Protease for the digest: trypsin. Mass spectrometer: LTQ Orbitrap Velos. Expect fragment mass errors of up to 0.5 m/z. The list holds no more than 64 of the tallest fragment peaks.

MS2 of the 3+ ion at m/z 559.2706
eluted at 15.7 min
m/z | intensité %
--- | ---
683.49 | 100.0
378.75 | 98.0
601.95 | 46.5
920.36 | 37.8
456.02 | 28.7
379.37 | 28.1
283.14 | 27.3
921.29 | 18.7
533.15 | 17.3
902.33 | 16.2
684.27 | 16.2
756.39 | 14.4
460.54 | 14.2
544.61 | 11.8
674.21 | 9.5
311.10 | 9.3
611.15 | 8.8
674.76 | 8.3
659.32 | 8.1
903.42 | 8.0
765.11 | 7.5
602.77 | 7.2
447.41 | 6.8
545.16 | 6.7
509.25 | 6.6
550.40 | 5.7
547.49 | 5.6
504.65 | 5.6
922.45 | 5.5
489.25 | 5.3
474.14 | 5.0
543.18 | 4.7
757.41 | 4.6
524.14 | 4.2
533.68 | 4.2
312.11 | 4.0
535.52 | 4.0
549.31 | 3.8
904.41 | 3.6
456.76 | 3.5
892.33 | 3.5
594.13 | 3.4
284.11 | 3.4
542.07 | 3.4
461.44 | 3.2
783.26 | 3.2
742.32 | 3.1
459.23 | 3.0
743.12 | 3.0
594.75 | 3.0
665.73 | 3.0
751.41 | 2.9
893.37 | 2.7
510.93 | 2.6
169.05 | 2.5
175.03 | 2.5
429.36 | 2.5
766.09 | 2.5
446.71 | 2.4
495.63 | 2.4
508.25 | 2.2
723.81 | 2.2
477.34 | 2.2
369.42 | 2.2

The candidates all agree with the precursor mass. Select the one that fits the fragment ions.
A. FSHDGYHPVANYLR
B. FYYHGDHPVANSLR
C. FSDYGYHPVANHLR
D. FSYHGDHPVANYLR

(B)

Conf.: 0.99
Labelled peaks:
175.03: y1
283.14: a2
311.10: b2
378.75: y7++
456.02: y12+++ or b3-H2O
460.54: b7++
474.14: b3
489.25: y4
509.25: b8++
533.15: y10++
601.95: y11++
611.15: b4
659.32: y6
674.21: y12-H2O++
683.49: y12++
751.41: b13++
756.39: y7
757.41: y7 isotope
783.26: b6
902.33: b7-H2O
903.42: b7-H2O isotope
920.36: b7
921.29: b7 isotope